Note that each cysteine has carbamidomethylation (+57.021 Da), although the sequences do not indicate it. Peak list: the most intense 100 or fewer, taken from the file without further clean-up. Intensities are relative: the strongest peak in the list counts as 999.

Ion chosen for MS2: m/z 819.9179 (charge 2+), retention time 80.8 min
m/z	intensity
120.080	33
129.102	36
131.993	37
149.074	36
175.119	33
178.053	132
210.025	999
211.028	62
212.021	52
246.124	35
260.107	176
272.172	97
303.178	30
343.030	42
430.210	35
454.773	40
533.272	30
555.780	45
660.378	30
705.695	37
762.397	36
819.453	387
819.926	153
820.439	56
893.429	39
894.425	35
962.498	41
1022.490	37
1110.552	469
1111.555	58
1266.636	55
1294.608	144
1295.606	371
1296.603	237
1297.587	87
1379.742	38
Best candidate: MQIGVPLETHAGETR
Confidence: 90%
Calculated monoisotopic mass: 1637.8195 Da | Mass error: +1.0 ppm | Share of listed intensity explained: 22% | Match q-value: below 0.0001 | Taxon: Pseudomonas aeruginosa | Neutral mass: 1637.821 Da
Peak identities:
175.12	y1 +R
533.27	y5
1110.55	y10
555.78	y10(2+)
1266.64	y12 +GV
1379.74	y13 +I
260.11	b2 +MQ
430.21	b4 +IG
1111.56	y10+i

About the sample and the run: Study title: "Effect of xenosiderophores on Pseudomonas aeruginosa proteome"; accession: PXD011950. Taxon: Pseudomonas aeruginosa PAO1. Recorded for this sample: strain: PAO1; material: cell lysate; medium: iron-starvation medium. Protein cleavage by trypsin. Instrument = Q Exactive.